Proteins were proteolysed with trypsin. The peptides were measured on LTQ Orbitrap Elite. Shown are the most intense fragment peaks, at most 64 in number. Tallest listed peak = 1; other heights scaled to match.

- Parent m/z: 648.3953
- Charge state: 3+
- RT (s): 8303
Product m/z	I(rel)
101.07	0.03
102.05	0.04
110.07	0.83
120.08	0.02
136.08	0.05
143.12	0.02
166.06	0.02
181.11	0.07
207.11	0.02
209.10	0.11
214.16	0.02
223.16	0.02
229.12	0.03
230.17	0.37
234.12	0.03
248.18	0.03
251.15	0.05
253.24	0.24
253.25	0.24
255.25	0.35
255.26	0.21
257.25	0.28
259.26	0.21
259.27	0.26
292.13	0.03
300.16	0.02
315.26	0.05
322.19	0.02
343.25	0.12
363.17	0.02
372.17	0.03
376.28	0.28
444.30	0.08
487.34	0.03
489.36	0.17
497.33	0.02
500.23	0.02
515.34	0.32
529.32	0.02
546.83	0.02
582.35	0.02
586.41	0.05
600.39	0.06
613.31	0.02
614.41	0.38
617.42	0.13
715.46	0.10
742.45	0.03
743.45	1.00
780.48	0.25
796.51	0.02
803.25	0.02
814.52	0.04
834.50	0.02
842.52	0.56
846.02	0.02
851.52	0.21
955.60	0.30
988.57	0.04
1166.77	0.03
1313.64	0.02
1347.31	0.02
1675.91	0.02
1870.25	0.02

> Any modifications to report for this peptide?
Yes, list a TMT 6/10/11-plex tag on the N-terminus and a TMT 6/10/11-plex tag on K13.

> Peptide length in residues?
A total of 13 residues.

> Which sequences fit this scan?
(tmt)-ITAVEVLHAYQIK(tmt) [confident]

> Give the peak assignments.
[(101.07, "imm(Q)"), (102.05, "imm(E)"), (110.07, "imm(H)"), (136.08, "imm(Y)"), (181.11, "HA-CO internal"), (209.10, "HA internal"), (223.16, "LH-CO internal"), (229.12, "VE internal"), (230.17, "whole tag"), (251.15, "LH internal"), (292.13, "YQ internal"), (300.16, "AVE internal"), (315.26, "a1"), (322.19, "LHA internal"), (343.25, "b1"), (363.17, "AYQ internal"), (372.17, "HAY internal"), (376.28, "y1"), (444.30, "b2"), (487.34, "a3"), (489.36, "y2"), (497.33, "b3-H2O"), (500.23, "HAYQ internal"), (515.34, "b3"), (546.83, "b8 2+"), (582.35, "b9 2+"), (586.41, "a4"), (600.39, "y3-NH3"), (614.41, "b4"), (617.42, "y3"), (715.46, "a5"), (743.45, "b5"), (780.48, "y4"), (814.52, "a6"), (834.50, "y5-NH3"), (842.52, "b6"), (851.52, "y5"), (955.60, "b7"), (988.57, "y6")]

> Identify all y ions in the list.
y1, y2, y3, y4, y5 and y6.

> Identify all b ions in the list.
b1, b2, b3, b4, b5, b6, b7, b8 and b9.

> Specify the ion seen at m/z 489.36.
What appears at m/z 489.36 is y2, namely the last 2 residues (IK), charge 1+.